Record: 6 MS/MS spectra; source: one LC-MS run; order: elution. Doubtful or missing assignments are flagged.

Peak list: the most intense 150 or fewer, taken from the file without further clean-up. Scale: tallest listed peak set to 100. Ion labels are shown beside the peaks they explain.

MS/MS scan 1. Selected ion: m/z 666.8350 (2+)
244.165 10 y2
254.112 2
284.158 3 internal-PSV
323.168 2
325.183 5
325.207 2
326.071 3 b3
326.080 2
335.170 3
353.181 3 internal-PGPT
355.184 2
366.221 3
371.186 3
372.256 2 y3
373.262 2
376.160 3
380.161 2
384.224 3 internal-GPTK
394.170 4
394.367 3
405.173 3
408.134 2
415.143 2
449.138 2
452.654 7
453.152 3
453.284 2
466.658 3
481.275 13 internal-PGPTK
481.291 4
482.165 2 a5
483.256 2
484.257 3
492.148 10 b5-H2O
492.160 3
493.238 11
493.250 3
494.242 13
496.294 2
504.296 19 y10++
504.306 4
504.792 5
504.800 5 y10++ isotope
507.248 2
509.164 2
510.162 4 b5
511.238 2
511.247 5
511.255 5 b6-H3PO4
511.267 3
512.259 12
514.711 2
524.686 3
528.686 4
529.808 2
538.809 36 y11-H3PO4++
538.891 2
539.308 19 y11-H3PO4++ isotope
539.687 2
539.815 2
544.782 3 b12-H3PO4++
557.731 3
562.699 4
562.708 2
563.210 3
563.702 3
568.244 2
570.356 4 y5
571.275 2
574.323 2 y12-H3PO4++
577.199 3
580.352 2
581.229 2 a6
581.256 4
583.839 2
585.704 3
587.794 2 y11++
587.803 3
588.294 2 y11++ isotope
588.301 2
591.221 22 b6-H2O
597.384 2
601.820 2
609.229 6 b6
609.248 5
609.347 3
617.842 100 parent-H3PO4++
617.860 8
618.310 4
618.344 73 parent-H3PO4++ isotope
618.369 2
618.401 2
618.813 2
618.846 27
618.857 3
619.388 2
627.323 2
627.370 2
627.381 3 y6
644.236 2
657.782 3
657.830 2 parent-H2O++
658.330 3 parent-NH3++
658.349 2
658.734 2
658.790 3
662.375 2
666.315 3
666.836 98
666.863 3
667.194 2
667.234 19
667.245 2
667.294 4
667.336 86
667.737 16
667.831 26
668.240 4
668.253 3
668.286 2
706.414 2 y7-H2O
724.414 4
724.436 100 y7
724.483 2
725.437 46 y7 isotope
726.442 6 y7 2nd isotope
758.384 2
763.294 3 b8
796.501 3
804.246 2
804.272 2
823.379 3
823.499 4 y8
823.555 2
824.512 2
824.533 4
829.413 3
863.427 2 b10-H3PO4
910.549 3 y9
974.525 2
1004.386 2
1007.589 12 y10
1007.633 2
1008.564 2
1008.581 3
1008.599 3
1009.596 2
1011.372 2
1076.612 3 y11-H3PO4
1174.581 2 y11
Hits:
* SAS(+79.97)PSVPGPTKPK: 98%
Precursor mass error: +5.1 ppm; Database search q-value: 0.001

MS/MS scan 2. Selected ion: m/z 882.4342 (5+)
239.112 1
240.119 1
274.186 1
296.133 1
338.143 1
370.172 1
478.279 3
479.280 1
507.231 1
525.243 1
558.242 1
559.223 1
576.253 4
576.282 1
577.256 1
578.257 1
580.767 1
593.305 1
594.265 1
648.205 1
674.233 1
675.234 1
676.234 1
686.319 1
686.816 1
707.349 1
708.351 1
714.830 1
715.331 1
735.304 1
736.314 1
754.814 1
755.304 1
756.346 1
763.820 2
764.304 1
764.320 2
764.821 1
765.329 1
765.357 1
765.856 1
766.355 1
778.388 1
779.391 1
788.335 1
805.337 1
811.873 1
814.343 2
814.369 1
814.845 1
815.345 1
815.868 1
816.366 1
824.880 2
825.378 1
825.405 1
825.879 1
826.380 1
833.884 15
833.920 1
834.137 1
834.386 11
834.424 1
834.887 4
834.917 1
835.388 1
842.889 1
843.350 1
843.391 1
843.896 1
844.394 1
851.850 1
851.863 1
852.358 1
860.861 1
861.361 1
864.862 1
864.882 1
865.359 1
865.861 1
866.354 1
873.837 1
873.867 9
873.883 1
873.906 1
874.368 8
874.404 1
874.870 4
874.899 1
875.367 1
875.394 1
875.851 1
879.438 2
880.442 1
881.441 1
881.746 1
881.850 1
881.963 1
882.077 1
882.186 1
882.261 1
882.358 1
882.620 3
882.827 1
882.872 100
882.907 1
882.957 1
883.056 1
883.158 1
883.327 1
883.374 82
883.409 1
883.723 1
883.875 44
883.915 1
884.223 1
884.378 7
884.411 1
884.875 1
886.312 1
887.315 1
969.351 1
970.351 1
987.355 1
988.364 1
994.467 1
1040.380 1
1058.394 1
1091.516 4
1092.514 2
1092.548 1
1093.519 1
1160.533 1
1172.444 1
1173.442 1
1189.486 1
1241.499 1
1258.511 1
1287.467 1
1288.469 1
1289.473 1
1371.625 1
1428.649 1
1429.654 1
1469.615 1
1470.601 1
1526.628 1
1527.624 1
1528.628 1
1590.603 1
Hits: unassigned

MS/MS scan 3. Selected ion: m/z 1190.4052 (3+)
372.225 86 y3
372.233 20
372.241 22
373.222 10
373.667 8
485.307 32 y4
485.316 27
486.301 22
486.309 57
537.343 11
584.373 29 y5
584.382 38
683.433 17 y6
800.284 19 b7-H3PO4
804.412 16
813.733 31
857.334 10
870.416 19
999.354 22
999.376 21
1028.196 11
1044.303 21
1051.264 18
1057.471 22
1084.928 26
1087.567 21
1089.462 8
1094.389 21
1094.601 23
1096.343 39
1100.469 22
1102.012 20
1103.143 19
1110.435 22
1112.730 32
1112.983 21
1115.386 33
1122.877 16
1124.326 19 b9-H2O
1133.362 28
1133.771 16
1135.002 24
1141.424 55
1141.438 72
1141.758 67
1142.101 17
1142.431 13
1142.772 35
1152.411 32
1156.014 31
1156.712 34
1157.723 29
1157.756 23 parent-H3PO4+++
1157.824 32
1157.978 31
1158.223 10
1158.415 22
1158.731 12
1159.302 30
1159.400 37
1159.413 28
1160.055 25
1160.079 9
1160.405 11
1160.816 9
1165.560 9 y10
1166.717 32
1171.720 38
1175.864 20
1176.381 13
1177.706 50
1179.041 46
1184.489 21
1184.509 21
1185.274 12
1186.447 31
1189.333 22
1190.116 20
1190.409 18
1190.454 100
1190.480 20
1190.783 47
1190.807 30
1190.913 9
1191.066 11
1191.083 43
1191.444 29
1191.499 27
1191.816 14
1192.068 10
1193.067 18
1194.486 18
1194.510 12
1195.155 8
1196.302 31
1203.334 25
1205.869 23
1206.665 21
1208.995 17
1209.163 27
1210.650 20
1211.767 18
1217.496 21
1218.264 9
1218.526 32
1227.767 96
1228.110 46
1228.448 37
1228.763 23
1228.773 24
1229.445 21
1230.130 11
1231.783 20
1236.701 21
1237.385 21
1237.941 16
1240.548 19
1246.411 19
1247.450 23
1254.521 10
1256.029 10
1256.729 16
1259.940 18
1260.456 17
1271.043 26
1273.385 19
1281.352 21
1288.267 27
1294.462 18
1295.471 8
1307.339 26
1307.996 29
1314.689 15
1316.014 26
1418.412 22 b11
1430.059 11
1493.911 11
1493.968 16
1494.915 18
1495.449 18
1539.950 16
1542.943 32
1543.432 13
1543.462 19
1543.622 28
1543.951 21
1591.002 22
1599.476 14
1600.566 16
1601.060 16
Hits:
* EVEEDS(+79.97)EDEEM(+15.99)SEDEEDDS(+79.97)S(+79.97)GEEVVIPQK: 45%
* EVEEDS(+79.97)EDEEM(+15.99)S(+79.97)EDEEDDS(+79.97)SGEEVVIPQK: 5%
* EVEEDS(+79.97)EDEEM(+15.99)S(+79.97)EDEEDDSS(+79.97)GEEVVIPQK: 5%
These differ only in where the modification sits.

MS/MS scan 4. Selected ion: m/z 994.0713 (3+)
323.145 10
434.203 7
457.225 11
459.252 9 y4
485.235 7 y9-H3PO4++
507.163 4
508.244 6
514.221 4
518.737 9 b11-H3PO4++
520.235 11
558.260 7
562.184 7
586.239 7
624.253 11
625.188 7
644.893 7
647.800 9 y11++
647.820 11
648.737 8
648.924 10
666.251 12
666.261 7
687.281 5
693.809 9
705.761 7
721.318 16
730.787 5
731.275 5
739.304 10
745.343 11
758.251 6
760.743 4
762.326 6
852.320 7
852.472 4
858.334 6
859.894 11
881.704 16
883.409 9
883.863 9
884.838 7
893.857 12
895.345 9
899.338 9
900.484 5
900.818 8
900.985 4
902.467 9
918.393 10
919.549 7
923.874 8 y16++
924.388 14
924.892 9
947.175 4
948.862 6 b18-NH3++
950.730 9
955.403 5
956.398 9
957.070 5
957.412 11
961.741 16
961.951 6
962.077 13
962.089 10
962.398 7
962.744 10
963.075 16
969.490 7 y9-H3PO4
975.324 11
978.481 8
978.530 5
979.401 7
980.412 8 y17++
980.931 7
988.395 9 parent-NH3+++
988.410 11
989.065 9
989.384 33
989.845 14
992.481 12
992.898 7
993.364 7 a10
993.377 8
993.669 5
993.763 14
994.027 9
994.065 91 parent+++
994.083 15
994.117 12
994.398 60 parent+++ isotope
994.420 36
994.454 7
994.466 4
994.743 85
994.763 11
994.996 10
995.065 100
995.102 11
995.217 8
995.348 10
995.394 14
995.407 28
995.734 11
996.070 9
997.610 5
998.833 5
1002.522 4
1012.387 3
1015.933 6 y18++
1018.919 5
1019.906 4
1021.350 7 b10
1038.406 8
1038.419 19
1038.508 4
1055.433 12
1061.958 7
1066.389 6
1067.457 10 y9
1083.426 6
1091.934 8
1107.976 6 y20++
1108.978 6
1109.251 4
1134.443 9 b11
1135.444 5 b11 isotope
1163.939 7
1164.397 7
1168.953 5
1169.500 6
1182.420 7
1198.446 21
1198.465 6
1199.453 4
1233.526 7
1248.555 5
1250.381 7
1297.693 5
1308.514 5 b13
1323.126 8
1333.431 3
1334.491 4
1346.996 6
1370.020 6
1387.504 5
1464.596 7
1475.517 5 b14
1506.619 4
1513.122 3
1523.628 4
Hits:
* S(+79.97)HSESASPSALSSS(+79.97)PNNLS(+79.97)PTGWSQPK: 25%
* S(+79.97)HSESASPSALSSS(+79.97)PNNLSPT(+79.97)GWSQPK: 5%
These differ only in where the modification sits.

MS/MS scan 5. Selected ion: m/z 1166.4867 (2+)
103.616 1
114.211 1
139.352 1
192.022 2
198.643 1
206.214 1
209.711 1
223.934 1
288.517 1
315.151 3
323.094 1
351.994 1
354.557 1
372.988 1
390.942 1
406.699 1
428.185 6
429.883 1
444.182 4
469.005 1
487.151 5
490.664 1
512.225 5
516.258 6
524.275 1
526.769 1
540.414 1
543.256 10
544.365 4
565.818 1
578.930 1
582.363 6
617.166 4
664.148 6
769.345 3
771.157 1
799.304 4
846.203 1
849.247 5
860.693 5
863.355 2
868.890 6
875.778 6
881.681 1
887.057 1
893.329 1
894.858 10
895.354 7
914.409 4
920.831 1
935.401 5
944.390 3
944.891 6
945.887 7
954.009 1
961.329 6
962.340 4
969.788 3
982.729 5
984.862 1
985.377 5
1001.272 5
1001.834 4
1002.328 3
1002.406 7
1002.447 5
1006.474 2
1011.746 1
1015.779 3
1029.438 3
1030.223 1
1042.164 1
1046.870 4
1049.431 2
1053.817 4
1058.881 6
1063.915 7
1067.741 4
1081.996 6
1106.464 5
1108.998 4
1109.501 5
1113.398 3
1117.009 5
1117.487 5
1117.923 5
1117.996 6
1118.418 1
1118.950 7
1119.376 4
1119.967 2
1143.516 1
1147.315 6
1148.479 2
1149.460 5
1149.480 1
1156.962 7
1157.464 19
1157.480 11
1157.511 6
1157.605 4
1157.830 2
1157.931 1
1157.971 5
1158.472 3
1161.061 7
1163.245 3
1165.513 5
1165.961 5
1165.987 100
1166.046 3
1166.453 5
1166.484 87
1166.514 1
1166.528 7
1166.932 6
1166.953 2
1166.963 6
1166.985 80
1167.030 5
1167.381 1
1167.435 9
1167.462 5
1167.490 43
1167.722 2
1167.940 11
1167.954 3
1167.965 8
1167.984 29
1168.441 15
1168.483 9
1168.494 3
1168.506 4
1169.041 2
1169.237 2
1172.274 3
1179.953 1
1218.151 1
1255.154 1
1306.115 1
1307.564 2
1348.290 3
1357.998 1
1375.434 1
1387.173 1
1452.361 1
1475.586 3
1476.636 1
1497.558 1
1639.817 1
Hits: unassigned

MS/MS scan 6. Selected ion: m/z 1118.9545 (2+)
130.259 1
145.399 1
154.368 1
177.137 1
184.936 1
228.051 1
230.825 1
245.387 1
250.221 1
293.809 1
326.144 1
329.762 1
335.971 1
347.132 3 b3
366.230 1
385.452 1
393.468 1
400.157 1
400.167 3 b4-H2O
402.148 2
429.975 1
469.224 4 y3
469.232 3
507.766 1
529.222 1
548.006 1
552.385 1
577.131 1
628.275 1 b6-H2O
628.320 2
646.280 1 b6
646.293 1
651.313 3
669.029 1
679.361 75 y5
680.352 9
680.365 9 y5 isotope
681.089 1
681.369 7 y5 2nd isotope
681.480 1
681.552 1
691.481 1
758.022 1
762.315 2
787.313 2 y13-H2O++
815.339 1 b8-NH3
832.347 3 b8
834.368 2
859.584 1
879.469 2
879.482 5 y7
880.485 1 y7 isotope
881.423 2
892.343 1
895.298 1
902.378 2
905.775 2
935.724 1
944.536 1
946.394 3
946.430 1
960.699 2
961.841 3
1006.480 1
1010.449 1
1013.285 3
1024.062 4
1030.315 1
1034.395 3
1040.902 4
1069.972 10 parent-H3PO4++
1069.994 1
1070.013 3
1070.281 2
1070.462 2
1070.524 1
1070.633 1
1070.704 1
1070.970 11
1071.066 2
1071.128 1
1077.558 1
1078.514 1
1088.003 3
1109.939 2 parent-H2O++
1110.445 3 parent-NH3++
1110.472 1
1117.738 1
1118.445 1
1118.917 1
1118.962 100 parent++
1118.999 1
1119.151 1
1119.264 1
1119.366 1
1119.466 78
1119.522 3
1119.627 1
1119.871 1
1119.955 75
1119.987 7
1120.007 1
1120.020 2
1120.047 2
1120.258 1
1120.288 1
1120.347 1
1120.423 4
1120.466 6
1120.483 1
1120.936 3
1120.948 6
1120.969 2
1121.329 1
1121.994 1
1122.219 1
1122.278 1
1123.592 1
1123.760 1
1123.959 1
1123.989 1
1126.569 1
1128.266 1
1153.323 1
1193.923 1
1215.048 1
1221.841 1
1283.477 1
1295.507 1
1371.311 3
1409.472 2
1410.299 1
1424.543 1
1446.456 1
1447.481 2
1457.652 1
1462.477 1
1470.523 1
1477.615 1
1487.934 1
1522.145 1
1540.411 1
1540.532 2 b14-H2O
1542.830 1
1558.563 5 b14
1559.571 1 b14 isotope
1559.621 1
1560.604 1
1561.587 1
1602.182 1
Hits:
* MNTAVEDAS(+79.97)DDESIPIMYR: 45%
* MNTAVEDASDDES(+79.97)IPIMYR: 5%
These differ only in where the modification sits.

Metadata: Source organism: Homo sapiens. Conditions of this sample: strain: HEK293T; material: cell lysate; extract: TiO2 phosphopeptide enrichment. The peptides result from digestion with trypsin.